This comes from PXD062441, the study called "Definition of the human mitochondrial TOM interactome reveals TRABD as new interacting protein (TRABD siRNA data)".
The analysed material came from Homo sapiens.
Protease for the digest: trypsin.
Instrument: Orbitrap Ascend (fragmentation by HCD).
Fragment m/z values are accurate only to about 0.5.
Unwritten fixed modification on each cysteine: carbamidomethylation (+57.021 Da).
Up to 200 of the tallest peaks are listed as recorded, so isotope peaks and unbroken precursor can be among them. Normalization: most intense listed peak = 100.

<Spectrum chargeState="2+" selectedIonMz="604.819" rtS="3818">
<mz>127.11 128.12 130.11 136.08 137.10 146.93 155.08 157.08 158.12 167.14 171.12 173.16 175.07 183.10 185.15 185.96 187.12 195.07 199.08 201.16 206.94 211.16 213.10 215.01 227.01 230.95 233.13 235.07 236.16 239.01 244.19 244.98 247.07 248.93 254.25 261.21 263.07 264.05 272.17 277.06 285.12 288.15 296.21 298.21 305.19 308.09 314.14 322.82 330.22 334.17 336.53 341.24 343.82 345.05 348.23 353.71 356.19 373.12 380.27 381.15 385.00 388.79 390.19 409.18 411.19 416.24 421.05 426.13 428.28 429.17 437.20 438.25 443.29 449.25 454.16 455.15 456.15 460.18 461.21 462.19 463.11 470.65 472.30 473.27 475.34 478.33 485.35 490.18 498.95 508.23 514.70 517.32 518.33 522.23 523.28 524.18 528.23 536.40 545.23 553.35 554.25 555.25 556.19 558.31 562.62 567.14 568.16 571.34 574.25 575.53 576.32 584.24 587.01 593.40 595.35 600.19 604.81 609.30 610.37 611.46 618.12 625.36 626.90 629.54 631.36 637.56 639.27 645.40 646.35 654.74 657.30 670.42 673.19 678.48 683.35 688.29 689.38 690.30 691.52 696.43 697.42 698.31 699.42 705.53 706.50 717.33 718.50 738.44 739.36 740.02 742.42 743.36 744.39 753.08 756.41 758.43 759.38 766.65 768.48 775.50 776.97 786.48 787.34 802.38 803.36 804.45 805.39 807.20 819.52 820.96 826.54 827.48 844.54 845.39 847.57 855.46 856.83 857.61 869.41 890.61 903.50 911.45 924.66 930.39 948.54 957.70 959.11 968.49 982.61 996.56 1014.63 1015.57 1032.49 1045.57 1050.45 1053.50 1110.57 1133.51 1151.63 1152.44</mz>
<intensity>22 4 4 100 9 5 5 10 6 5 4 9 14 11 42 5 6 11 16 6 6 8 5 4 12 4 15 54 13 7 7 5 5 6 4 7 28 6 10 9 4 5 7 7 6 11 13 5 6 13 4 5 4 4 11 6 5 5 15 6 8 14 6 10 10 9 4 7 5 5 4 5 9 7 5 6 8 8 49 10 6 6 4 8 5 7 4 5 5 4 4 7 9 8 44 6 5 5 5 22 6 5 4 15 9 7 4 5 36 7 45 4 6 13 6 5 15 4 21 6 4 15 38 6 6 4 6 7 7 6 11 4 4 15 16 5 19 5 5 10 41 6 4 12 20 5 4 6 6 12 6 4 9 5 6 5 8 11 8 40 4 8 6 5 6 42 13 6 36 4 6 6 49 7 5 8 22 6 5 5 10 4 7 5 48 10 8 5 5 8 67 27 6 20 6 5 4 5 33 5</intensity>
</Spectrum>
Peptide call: YPENFFLLR[Label:13C(6)15N(4)] (confident, 99%)
Modifications: a heavy SILAC label on R9
Calculated mass: 1207.6265 Da
Matched intensity: 12%
Cleavages seen: 8 of 8
Fragment annotation:
948.54 → y7
523.28 → y8^2
185.15 → y1
819.52 → y6
1045.57 → y8
233.13 → a2
558.31 → y4
705.53 → y5
411.19 → y3
298.21 → y2
261.21 → b2
390.19 → b3
911.45 → b7